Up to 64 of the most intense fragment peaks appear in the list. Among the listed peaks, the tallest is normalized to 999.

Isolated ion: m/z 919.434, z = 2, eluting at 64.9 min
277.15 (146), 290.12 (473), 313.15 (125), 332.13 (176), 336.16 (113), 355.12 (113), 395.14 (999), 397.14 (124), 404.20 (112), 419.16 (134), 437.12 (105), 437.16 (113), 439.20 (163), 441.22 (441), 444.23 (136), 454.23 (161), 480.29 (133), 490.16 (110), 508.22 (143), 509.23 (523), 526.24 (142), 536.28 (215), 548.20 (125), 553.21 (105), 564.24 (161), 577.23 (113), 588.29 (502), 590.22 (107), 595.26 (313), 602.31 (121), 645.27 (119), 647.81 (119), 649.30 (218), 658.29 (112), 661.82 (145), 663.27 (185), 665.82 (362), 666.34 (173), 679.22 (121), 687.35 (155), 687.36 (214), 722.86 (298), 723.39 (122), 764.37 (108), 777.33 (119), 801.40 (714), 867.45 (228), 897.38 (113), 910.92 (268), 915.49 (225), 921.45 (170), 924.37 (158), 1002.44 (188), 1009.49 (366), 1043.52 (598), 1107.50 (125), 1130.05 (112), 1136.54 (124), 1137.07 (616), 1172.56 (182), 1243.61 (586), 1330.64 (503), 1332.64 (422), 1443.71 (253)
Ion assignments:
y3 +HER	441.22
y4 +F	588.29
y5 +V	687.36
y6 +N	801.40
y8 +EL	1043.52
y9 +E	1172.56
y10 +A	1243.61
y11 +S	1330.64
y11 2+	665.82
y12 +L	1443.71
b3 +GC[+71.0371]Y	395.14
b4 +L	508.22
b5 +S	595.26
b8 +AEE	924.37
b5-H2O	577.23
b7-H2O	777.33
parent-NH3 2+	910.92
Candidate peptides:
1) GC[+71.0371]YLSAEELNVFHER (0.99)
Explained intensity: 43%
Bond coverage: 10 of 14
Protein match: Guanine deaminase (GDA, Q9Y2T3)
Neutral mass: 1836.853 Da
Specificity: one end was not made by the enzyme
Residues whose order the peaks leave open: G1-Y3, H13-R15

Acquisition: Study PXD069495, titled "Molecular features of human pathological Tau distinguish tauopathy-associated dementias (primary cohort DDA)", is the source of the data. The sample analysed here came from Homo sapiens. Recorded for this sample: material: cerebral cortex; clinical group: chronic traumatic encephalopathy; extract: sarkosyl-insoluble fraction. The proteins had been digested by trypsin. Instrument: timsTOF Pro.